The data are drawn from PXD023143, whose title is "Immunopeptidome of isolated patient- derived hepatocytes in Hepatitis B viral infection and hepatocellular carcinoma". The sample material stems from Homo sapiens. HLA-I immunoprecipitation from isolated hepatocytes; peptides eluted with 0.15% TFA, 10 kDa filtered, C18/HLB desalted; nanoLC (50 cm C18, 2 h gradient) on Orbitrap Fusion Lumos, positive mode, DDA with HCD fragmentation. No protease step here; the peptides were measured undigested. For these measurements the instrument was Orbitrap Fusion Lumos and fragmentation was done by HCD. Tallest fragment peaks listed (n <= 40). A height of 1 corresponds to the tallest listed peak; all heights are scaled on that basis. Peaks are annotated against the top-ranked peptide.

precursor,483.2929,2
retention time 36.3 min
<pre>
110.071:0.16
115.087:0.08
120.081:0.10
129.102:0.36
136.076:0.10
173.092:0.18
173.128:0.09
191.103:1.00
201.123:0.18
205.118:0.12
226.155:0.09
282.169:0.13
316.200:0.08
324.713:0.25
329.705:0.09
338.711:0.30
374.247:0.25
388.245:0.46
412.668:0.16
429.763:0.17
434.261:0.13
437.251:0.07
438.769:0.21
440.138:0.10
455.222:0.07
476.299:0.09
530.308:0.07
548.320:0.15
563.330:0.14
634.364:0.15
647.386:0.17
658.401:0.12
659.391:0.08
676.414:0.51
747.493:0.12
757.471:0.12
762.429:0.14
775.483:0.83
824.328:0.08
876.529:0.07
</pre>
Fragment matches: 191.103 [y2]; 226.155 [b2]; 476.299 [b4]; 563.330 [b5]; 282.169 [b5 2+]; 676.414 [b6]; 338.711 [b6 2+]; 775.483 [b7]; 388.245 [b7 2+]; 876.529 [b8]; 438.769 [b8 2+]; 173.092 [y2-H2O]; 658.401 [b6-H2O]; 659.391 [b6-NH3]; 329.705 [b6-H2O 2+]; 757.471 [b7-H2O]; 429.763 [b8-H2O 2+]; 747.493 [a7]; 173.128 [internal SL-CO]; 201.123 [internal SL]; 437.251 [internal HSLV]; 548.320 [internal PLHSL]; 647.386 [internal PLHSLV]; 110.071 [immonium H]
Proposed sequence: KPLHSLVTA
Reliability: 99%
Share of listed intensity explained: 71%; Bonds covered: 6 of 8; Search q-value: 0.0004; From protein: Reticulophagy regulator 2 (RETREG2, Q8NC44); Residues: 78-86; Protein's organism: Homo sapiens; Measured neutral mass: 964.571 Da; Order not fixed by the main ion series: K1-P2, L3-H4